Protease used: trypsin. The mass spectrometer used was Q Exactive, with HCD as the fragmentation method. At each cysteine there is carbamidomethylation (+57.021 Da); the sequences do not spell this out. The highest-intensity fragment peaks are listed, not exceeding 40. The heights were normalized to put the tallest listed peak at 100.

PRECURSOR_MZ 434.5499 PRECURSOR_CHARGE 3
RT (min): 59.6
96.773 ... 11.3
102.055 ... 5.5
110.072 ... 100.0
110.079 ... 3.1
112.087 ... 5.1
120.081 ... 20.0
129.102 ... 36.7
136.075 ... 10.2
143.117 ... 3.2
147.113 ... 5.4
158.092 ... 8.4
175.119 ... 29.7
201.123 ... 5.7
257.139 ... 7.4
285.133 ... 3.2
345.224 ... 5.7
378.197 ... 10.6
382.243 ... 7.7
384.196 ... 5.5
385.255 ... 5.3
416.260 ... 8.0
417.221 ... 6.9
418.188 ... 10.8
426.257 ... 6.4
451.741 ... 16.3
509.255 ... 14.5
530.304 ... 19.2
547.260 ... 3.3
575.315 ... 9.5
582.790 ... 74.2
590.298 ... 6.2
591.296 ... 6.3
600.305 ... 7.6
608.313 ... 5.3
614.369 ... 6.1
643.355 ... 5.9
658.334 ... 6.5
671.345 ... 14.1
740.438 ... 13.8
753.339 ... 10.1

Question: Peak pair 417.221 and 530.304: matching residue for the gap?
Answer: Observed 113.083, residue mass 113.084, matched to leucine or isoleucine (L/I).

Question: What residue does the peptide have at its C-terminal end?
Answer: Arginine [R].

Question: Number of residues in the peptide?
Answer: The peptide is 10 residues long.

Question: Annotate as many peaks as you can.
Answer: 175.12 = y1 +R; 417.22 = y3 +NQ; 530.30 = y4 +L; 451.74 = y7++ +RES; 509.26 = y8++ +D; 582.79 = y9++ +F; 285.13 = b2 +HF; 158.09 = y1-NH3; 600.31 = y5-NH3; 257.14 = a2; 201.12 = int SL; 102.06 = immonium E; 110.07 = immonium H; 112.09 = immonium R-NH3; 120.08 = immonium F

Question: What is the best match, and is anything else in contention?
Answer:
1. HFDRESLNQR [near certain, 99%]

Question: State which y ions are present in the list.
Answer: y1, y3, y4, y7, y8 and y9.

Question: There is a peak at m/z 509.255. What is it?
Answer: It is y8++ at m/z 509.255: the last 8 residues (DRESLNQR), charge 2+.

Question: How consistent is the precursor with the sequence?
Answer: The error is +0.5 ppm relative to the theoretical m/z of 434.5497.

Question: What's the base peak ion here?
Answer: m/z 110.072 is assigned as immonium H, that is, the immonium ion of histidine.